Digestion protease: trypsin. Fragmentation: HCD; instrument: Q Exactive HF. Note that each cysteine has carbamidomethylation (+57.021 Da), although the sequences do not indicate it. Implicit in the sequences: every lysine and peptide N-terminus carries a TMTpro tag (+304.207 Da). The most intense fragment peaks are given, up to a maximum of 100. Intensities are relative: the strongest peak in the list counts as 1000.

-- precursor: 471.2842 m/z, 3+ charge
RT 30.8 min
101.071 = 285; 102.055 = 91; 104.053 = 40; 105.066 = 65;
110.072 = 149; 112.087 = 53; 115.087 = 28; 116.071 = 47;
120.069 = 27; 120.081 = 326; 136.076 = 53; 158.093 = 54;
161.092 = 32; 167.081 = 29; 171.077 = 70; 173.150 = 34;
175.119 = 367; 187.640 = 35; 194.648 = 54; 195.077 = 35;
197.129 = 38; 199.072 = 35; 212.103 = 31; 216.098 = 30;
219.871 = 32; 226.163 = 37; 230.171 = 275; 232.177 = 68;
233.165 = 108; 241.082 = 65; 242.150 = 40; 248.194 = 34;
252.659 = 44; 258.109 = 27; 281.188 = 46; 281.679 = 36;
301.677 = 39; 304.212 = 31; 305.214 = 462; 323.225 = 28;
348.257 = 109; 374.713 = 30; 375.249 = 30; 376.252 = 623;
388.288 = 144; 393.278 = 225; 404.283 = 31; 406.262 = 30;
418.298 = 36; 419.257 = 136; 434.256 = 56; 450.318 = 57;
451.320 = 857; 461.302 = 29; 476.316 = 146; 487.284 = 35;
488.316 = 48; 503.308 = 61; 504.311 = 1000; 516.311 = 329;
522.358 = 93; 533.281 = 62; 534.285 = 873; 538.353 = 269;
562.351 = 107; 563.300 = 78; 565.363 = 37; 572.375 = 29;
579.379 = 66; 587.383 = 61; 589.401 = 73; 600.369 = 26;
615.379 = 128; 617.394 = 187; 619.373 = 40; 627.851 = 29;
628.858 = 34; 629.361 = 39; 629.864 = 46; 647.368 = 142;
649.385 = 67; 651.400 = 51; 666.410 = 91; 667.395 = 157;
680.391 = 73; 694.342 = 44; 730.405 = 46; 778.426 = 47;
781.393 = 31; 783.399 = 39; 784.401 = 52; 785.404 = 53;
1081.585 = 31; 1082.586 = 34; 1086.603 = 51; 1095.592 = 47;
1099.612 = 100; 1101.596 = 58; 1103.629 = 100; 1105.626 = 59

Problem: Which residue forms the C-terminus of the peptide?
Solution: Residue: lysine (K).

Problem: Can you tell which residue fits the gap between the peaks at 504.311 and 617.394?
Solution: Subtraction gives 113.083, which matches the residue mass of leucine or isoleucine (L/I) (113.084).

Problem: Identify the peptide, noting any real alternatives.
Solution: AQLQESK
How sure: almost certain

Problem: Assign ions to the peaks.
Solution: 101.071 -> immonium Q | 102.055 -> immonium E | 226.163 -> y1++ | 305.214 -> intact tag | 348.257 -> a1 | 376.252 -> b1 | 451.320 -> y1 | 476.316 -> a2 | 487.284 -> b2-NH3 | 504.311 -> b2 | 538.353 -> y2 | 589.401 -> a3 | 600.369 -> b3-NH3 | 617.394 -> b3 | 649.385 -> y3-H2O | 667.395 -> y3 | 778.426 -> y4-NH3